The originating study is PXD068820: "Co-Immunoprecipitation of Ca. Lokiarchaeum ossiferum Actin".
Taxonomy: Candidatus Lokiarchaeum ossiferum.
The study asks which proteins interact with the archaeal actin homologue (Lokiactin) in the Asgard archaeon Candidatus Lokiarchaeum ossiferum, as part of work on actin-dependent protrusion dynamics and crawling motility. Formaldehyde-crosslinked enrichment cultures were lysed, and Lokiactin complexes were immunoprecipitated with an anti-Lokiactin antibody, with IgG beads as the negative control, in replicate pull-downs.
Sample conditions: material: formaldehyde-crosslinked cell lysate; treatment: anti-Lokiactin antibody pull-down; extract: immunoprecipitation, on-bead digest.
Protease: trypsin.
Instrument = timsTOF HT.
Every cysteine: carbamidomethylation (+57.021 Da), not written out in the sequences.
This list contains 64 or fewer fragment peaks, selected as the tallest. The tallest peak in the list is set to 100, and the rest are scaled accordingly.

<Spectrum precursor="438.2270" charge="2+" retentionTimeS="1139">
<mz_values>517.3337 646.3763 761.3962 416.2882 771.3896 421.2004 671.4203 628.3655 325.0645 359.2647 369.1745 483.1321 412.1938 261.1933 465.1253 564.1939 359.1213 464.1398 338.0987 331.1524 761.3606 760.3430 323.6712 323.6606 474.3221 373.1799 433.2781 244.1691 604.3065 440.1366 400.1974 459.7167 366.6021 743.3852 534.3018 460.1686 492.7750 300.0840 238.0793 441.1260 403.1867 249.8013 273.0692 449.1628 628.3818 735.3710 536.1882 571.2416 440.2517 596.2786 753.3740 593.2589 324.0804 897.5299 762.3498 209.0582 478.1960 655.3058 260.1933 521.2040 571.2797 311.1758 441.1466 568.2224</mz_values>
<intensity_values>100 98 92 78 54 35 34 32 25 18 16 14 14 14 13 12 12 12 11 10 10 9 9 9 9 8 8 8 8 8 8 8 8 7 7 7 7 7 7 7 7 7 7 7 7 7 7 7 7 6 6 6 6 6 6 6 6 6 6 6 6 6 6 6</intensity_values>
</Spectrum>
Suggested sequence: NDETGVIK
Confidence: secure
Formula: C36H62N10O15
Precursor error: -0.2 ppm
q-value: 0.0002
Source protein: Ion-translocating oxidoreductase complex subunit B (NEF87_000183, A0ABY6HK50)
Location: 84-91
Observed mass: 874.439 Da
Order not shown by the fragments: I7-K8
Ion assignments: [(260.1933, "y2"), (359.2647, "y3"), (416.2882, "y4"), (517.3337, "y5"), (646.3763, "y6"), (761.3962, "y7"), (359.1213, "b3"), (460.1686, "b4"), (628.3655, "y6-H2O"), (743.3852, "y7-H2O")]